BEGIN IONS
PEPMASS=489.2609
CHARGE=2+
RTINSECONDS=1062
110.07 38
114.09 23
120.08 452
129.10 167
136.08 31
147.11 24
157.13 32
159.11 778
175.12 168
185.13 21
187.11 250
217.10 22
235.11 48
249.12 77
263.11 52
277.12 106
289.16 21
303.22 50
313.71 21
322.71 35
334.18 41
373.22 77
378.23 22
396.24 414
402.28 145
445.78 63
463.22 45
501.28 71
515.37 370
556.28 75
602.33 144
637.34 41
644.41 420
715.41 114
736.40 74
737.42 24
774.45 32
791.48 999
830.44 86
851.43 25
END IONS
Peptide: FDLTQPTR (99%)
Modified residues: none; Elemental formula: C43H68N12O14; Theoretical neutral mass: 976.4978 Da; Protein match: Heme-binding protein A (DEACI_2838, A0A8S0Y3K4); Protein positions: 184-191; Species: Acididesulfobacillus acetoxydans; Observed mass: 976.507 Da; Termini: one end was not made by the enzyme
Explained peaks:
175.12 → y1+
373.22 → y3+
501.28 → y4+
602.33 → y5+
715.41 → y6+
830.44 → y7+
263.11 → b2+
235.11 → a2+
120.08 → imm F

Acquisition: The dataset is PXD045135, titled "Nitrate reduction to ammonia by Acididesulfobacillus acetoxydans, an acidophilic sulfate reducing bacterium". The material is from Acididesulfobacillus acetoxydans. Recorded for this sample: strain: DSM 29876; material: cells; medium: anoxic basal medium with glycerol and yeast extract; time: mid-exponential phase; treatment: nitrate as electron acceptor (20 mM nitrate). Enzyme used for proteolysis: trypsin. Spectra from Orbitrap Exploris 480, fragmentation method HCD.